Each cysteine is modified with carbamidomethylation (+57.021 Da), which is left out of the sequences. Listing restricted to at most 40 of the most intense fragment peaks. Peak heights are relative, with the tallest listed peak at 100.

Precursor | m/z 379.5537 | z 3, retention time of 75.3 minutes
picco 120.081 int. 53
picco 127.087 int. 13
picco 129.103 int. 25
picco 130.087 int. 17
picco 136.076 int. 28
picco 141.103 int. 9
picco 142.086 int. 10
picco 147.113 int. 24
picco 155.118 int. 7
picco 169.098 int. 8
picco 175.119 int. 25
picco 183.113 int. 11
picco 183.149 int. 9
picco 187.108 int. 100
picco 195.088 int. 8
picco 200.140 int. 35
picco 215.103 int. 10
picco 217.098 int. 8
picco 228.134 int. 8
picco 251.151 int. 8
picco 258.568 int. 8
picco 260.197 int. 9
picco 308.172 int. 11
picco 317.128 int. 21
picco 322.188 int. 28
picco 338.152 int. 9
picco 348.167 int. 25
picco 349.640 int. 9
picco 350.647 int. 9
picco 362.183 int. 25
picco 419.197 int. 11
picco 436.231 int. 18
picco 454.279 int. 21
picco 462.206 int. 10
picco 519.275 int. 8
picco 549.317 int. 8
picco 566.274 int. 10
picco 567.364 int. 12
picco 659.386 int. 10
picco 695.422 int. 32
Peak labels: 129.103 -> y(1)-18 | 130.087 -> y(1)-17 | 147.113 -> y(1) | 187.108 -> a(2) | 215.103 -> b(2) | 260.197 -> y(2) | 308.172 -> internal-IGH | 454.279 -> y(4) | 567.364 -> y(5) | 695.422 -> y(7)
Candidate peptides: {"DVNLGAIGHLK": "99%"}
Elemental formula: C50H85N15O15
Calculated mass: 1135.6350 Da
Matched intensity: 37%
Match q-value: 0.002
Precursor neutral mass: 1135.639 Da
Stretches of unproven order: D1-V2, N3-L4, G5-A6, G8-H9

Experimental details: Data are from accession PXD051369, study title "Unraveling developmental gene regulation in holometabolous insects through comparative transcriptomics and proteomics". The sample was sourced from Bombyx mori. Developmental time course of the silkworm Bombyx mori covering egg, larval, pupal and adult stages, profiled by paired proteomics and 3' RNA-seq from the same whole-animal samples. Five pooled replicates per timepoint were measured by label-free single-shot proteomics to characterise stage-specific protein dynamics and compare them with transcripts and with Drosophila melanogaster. The sample: material: whole animal; time: egg, freshly laid (white); stage: egg. Proteins were digested with trypsin. MS/MS on Orbitrap Exploris 480, fragmentation by HCD.